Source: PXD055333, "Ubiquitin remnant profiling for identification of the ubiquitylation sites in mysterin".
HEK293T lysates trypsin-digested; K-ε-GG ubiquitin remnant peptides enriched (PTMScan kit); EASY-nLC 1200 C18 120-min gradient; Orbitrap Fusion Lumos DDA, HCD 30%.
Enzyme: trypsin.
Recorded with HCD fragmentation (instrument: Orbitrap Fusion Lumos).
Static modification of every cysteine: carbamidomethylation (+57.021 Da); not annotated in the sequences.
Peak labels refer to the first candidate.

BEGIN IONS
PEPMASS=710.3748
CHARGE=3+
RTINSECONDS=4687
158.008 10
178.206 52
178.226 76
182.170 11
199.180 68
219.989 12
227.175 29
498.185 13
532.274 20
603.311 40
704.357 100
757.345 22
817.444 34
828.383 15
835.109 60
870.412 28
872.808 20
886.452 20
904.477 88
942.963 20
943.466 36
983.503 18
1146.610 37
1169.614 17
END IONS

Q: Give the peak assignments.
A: 532.274: y4, 603.311: y5, 704.357: y6, 817.444: y7, 904.477: y8, 1146.610: y9, 227.175: b2, 870.412: b7, 983.503: b8, 942.963: y15-H2O²⁺, 943.466: y15-NH3²⁺, 199.180: a2

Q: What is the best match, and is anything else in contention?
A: LLQQEEEIK[+114.0429]SLTAEIDR
Probability: 0.99

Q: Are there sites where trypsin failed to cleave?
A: Missed cleavages: none.

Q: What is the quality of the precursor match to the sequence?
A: The theoretical m/z is 710.3743, which gives an error of +0.7 ppm.